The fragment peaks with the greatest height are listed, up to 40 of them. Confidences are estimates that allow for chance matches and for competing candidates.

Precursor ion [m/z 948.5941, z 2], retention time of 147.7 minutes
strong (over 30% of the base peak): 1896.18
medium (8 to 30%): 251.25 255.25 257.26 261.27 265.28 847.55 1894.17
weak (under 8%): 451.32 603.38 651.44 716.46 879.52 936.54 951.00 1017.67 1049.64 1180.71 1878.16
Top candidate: (+304.21)-QGLLYGIPVSLK(+304.21) (prob. 90%)
Monoisotopic mass: 1895.1741 Da; Error: -0.2 ppm; Matched intensity: 52%; Bonds covered: 7 of 11; Organism: Cricetulus griseus; Neutral mass: 1895.174 Da; Order taken from the database: Q1-L3, P8-V9, S10-L11
Peaks accounted for: y1 (451.32); y3 (651.44); y5 (847.55); y7 (1017.67); y8 (1180.71); b3 (603.38); b4 (716.46); b5 (879.52); b6 (936.54); b7 (1049.64); parent (1896.18)

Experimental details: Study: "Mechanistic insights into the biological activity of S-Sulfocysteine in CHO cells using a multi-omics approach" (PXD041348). Species: Cricetulus griseus. Conditions of this sample: run type: fraction series; strain: CHO-K1 GS; material: cells; extract: tryptic peptides, high pH reversed-phase fraction; fraction: fraction 4. The protein sample was treated with trypsin for digestion. Mass spectrometer: timsTOF Pro.